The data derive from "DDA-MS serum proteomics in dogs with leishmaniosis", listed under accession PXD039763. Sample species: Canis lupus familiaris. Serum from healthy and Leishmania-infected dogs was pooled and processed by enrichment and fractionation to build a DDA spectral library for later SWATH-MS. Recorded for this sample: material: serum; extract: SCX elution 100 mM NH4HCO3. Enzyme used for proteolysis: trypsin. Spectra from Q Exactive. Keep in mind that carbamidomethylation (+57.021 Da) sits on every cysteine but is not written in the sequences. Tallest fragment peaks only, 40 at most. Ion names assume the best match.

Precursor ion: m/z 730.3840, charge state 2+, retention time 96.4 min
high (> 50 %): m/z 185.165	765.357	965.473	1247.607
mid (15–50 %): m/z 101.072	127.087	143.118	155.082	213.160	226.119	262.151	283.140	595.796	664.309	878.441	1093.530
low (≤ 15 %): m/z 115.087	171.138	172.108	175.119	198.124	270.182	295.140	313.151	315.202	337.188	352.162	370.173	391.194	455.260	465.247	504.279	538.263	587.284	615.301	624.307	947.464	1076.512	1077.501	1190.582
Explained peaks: 175.119 [y1], 262.151 [y2], 391.194 [y3], 504.279 [y4], 664.309 [y5], 765.357 [y6], 878.441 [y7], 965.473 [y8], 1093.530 [y9], 1190.582 [y10], 595.796 [y10²⁺], 1247.607 [y11], 624.307 [y11²⁺], 213.160 [b2], 270.182 [b3], 947.464 [y8-H2O], 1076.512 [y9-NH3], 538.263 [y9-H2O²⁺], 587.284 [y10-NH3²⁺], 615.301 [y11-H2O²⁺], 185.165 [a2], 127.087 [GP-CO internal], 155.082 [GP internal], 198.124 [PQ-CO internal], 226.119 [PQ internal], 283.140 [GPQ internal], 295.140 [PQS-H2O internal], 313.151 [PQS internal], 370.173 [GPQS internal], 101.072 [imm(Q)]
Possible sequences: {"LVGPQSITCLESR": "99%"}
Modifications: only the fixed ones | Molecular formula: C61H106N18O21S | Calculated monoisotopic mass: 1458.7501 Da | Precursor error: +2.3 ppm | Cleavages seen: 11 of 12 | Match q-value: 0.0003 | Observed mass: 1458.753 Da | Order not fixed by the main ion series: L1-V2